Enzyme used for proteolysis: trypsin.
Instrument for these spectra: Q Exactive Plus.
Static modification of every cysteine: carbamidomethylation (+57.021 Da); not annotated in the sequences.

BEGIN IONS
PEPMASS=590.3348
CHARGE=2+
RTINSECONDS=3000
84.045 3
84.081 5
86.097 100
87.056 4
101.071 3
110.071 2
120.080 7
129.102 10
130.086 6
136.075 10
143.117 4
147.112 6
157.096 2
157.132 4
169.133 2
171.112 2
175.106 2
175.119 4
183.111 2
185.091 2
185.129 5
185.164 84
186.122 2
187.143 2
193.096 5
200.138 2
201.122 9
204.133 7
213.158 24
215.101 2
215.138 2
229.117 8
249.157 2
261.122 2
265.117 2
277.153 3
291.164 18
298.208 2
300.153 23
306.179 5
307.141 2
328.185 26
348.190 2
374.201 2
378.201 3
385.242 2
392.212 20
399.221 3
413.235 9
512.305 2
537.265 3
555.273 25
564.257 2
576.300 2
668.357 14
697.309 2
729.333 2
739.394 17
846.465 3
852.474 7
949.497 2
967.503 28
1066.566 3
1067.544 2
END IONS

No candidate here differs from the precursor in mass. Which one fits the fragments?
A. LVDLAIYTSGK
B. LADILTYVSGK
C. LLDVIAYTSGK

A. How many b and y ions does each candidate match? 13 for A, 8 for B and 7 for C.

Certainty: very high, 99%
Peak annotations:
- 84.081: imm K-NH3
- 86.097: imm L/I
- 129.102: y1-H2O
- 130.086: y1-NH3
- 136.075: imm Y
- 147.112: y1
- 157.132: internal LA-CO
- 185.129: internal LA
- 185.164: a2
- 186.122: y2-H2O
- 201.122: internal DL-CO
- 204.133: y2
- 213.158: b2
- 215.101: internal VD
- 229.117: internal DL
- 249.157: internal IY-CO
- 265.117: internal YT
- 277.153: internal IY
- 291.164: y3
- 298.208: internal LAI
- 300.153: internal DLA
- 328.185: b3
- 348.190: internal AIY
- 374.201: y4-H2O
- 378.201: internal IYT
- 392.212: y4
- 399.221: internal VDLA
- 413.235: internal DLAI
- 512.305: b5
- 537.265: y5-H2O
- 555.273: y5
- 668.357: y6
- 739.394: y7
- 852.474: y8
- 949.497: y9-H2O
- 967.503: y9
- 1066.566: y10